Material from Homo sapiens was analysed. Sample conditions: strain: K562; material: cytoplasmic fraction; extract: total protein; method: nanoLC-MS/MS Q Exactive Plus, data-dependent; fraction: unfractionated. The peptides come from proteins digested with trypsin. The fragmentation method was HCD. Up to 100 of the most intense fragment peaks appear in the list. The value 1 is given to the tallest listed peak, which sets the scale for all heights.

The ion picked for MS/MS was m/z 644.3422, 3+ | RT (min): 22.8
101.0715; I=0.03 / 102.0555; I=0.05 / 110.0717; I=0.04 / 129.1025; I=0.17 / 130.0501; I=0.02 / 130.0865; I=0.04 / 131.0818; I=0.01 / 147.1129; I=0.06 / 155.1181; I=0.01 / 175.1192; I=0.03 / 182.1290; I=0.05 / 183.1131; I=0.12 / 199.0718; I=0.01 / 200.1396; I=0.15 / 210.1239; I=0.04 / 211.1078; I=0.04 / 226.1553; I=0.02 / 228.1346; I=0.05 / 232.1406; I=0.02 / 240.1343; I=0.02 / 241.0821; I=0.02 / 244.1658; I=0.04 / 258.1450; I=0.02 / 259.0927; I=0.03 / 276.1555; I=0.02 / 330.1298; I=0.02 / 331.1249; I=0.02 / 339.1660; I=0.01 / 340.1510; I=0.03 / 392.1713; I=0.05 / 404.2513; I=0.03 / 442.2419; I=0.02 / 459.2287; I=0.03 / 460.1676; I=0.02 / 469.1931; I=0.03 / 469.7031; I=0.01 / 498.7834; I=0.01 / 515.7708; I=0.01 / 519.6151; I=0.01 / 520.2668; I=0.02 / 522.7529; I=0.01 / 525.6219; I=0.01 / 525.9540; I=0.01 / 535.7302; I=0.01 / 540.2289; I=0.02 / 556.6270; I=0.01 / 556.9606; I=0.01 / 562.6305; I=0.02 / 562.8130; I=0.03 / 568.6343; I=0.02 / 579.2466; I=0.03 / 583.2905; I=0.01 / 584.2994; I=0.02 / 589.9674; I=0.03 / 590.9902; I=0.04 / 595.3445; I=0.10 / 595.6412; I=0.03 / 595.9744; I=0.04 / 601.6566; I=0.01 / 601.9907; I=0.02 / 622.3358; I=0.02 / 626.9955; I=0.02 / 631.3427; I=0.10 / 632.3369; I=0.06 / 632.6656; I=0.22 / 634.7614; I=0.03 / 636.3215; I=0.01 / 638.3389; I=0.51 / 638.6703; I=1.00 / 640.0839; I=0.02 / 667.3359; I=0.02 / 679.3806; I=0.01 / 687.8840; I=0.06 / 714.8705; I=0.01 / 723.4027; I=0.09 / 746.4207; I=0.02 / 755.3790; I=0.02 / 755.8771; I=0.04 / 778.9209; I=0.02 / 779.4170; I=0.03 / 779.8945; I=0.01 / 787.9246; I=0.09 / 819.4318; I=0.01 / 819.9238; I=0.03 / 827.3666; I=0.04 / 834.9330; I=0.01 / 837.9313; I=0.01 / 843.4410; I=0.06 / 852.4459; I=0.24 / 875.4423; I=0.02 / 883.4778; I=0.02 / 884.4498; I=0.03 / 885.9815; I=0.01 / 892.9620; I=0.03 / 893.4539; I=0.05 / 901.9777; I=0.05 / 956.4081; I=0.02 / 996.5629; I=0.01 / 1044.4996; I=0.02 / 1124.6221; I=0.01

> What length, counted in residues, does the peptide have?
The peptide has 16 residues.

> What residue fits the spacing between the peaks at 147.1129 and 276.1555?
The step is 129.0426; glutamate (E) has residue mass 129.0426 and matches it.

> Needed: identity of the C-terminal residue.
K = lysine.

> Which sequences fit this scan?
QVEEALHQLHARDKEK
Confidence: very high
Competing matches: none

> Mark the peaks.
147.1129: y1, 276.1555: y2, 404.2513: y3, 746.4207: y6, 883.4778: y7, 442.2419: y7^2, 996.5629: y8, 498.7834: y8^2, 1124.6221: y9, 562.8130: y9^2, 631.3427: y10^2, 687.8840: y11^2, 723.4027: y12^2, 787.9246: y13^2, 525.6219: y13^3, 852.4459: y14^2, 568.6343: y14^3, 901.9777: y15^2, 601.6566: y15^3, 228.1346: b2, 892.9620: b15^2, 129.1025: y1-H2O, 130.0865: y1-NH3, 258.1450: y2-H2O, 622.3358: y10-H2O^2, 778.9209: y13-H2O^2, 779.4170: y13-NH3^2, 843.4410: y14-H2O^2, 210.1239: b2-H2O, 211.1078: b2-NH3, 339.1660: b3-H2O, 340.1510: b3-NH3, 469.1931: b4-NH3, 540.2289: b5-NH3, 459.2287: b8-H2O^2, 515.7708: b9-H2O^2, 584.2994: b10-H2O^2, 755.3790: b13-H2O^2, 755.8771: b13-NH3^2, 819.4318: b14-H2O^2, 819.9238: b14-NH3^2, 884.4498: b15-NH3^2, 101.0715: a1, 200.1396: a2, 638.3389: precursor-H2O^3, 638.6703: precursor-NH3^3, 241.0821: int EE-H2O, 259.0927: int EE, 330.1298: int EEA, 102.0555: imm(E), 110.0717: imm(H), 525.9540: y13^3 13C, 601.9907: y15^3 13C